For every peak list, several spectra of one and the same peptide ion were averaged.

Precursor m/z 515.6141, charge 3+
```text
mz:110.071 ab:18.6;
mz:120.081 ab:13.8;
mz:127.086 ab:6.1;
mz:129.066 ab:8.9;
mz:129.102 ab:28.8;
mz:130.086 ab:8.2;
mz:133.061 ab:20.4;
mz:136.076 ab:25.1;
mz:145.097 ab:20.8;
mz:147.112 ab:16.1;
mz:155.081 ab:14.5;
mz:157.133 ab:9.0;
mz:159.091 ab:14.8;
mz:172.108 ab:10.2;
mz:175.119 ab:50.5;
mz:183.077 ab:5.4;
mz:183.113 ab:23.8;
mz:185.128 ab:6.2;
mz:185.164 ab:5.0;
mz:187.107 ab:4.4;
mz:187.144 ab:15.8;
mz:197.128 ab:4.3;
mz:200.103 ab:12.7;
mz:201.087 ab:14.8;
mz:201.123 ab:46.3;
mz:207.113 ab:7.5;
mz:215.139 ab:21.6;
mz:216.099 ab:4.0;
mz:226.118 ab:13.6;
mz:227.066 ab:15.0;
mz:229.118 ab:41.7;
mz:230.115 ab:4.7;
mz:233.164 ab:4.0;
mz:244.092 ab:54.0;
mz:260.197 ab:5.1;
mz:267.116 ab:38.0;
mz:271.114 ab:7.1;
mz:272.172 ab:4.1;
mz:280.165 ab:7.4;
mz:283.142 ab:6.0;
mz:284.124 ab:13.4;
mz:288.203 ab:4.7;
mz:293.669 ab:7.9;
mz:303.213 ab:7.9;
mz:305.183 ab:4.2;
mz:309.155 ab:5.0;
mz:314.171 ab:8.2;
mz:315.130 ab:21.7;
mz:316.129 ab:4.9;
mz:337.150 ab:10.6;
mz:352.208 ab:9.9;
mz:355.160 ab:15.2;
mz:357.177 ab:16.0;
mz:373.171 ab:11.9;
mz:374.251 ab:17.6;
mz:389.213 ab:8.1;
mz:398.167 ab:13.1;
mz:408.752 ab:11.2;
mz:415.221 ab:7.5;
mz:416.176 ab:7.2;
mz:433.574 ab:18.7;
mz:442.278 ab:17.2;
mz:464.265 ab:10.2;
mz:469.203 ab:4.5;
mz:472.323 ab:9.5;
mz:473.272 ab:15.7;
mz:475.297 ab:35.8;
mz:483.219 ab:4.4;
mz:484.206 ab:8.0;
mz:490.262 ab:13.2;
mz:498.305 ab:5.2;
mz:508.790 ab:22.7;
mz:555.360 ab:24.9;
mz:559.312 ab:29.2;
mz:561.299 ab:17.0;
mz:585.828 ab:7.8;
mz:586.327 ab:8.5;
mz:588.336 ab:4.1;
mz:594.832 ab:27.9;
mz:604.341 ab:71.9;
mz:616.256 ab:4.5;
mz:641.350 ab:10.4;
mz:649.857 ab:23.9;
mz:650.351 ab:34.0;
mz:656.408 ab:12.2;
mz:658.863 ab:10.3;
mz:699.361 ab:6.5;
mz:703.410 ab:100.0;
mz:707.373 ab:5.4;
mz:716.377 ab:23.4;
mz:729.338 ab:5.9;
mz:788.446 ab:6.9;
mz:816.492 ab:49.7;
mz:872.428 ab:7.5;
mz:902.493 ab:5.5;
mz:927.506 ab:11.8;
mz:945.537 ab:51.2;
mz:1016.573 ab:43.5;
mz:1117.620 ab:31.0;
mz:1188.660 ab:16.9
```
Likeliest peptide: IDQATAEIVETAKR
Posterior probability: 99%
Modified residues: none
Elemental formula: C65H113N19O24
Theoretical neutral mass: 1543.8206 Da
Bond coverage: 13 of 13
Order taken from the database: none
Peak assignments:
mz,ion
172.108,internal QA-CO
175.119,y1
183.077,internal AE-H2O
200.103,internal QA
201.087,internal AE
201.123,a2
216.099,internal DQ-CO
229.118,b2
244.092,internal DQ
293.669,y5-H2O++
303.213,y2
314.171,internal AEI
315.130,internal DQA
316.129,internal DQA isotope
352.208,y6++
357.177,b3
373.171,internal ATAE
374.251,y3
408.752,y7++
415.221,internal TAEI
416.176,internal DQAT
464.265,y8-H2O++
473.272,y8++
475.297,y4
508.790,y9++
559.312,y10++
585.828,y11-H2O++
586.327,y5-H2O
594.832,y11++
604.341,y5
649.857,y12-H2O++
650.351,y12-NH3++
658.863,y12++
703.410,y6
707.373,y13-H2O++
716.377,y13++
729.338,b7
816.492,y7
945.537,y8
1016.573,y9
1117.620,y10
1188.660,y11

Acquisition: The sample derives from Escherichia coli. The peptide ions were fragmented by HCD.